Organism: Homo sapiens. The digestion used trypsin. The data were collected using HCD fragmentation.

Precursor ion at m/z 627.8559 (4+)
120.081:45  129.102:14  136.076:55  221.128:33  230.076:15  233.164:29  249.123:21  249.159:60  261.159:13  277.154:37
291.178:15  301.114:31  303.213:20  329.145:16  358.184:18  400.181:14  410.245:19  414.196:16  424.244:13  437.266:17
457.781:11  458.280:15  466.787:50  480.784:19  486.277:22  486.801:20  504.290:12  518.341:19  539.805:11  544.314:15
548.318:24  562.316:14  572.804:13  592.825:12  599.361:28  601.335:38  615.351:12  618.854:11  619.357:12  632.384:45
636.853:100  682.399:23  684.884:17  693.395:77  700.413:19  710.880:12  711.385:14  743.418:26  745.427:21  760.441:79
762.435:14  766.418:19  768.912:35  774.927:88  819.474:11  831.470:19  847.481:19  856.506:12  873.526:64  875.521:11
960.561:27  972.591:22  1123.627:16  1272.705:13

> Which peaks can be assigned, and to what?
636.853  y11(2+)
774.927  y13(2+)
760.441  y6
693.395  y12(2+)
873.526  y7
249.159  internal LY-28
136.076  imm(Y)
632.384  y5
120.081  imm(F)
601.335  y10(2+)
277.154  internal LY
768.912  b13(2+)
221.128  internal TF-28
301.114  internal AND
233.164  internal FL-28
599.361  b5
960.561  b8
743.418  y6-17
682.399  b6-18
972.591  y8
486.277  b4
249.123  internal TF
303.213  y2
486.801  y8(2+)
847.481  b7
518.341  y4
831.470  y14(2+)
480.784  b8(2+)
700.413  b6
766.418  y13-17(2+)
358.184  b3
437.266  y7(2+)
684.884  y12-17(2+)
414.196  internal LAND
329.145  internal NDV
1123.627  b9
458.280  a4
544.314  y9(2+)
230.076  internal ND
291.178  b5-18(2+)
400.181  internal ANDV
562.316  b9(2+)
129.102  y1-18
1272.705  y11
424.244  b7(2+)
261.159  internal FL
619.357  b10(2+) iso1
592.825  y10-17(2+)
615.351  y5-17
856.506  y7-17
618.854  b10(2+)

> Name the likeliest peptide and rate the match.
1) SNRKLTFLYLANDVIQNSKRK - 99%

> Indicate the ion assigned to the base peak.
The peak at m/z 636.853 is the ion y11(2+), which here means the last 11 residues (ANDVIQNSKRK), charge 2+.

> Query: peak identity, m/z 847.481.
Identity of m/z 847.481: b7 - the first 7 residues (SNRKLTF), charge 1+.

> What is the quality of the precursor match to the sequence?
The theoretical m/z is 627.8566, which gives an error of -1.1 ppm.